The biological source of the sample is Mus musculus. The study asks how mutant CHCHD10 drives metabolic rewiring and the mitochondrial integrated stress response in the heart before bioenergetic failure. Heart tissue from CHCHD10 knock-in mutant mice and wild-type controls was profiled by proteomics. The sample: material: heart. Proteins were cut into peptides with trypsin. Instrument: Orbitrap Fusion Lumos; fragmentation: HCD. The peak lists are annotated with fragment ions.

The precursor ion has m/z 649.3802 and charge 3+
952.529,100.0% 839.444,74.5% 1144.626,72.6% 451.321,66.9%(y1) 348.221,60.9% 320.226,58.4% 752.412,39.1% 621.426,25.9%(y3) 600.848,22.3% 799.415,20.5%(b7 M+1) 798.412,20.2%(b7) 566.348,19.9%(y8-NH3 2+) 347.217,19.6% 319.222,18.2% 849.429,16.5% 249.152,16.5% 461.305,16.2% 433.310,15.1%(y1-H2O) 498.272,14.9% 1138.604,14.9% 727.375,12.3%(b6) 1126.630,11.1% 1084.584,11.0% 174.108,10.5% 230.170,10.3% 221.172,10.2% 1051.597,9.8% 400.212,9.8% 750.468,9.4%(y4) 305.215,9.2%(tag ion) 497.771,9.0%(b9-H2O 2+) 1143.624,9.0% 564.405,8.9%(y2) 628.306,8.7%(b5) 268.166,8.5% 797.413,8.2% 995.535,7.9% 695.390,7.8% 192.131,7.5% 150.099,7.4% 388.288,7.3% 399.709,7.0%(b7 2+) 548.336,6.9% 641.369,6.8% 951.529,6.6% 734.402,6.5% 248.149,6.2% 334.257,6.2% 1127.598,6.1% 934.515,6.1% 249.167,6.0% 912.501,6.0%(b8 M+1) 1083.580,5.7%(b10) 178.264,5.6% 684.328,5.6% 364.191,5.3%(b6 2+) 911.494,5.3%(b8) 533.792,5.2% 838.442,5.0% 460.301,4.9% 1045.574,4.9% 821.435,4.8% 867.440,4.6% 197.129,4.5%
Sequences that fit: {"REVENVAITALEGLK[TMTpro]": "99%"}
Molecular formula: C79[13C]7H149N21[15N]2O27
Error: +1.0 ppm
Bonds covered: 9 of 14
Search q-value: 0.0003
Source protein: Creatine kinase S-type, mitochondrial (Ckmt2, Q6P8J7)
Position in protein: 186-200
Organism: Mus musculus
Residues the ladder does not order: R1-N5, T9-A10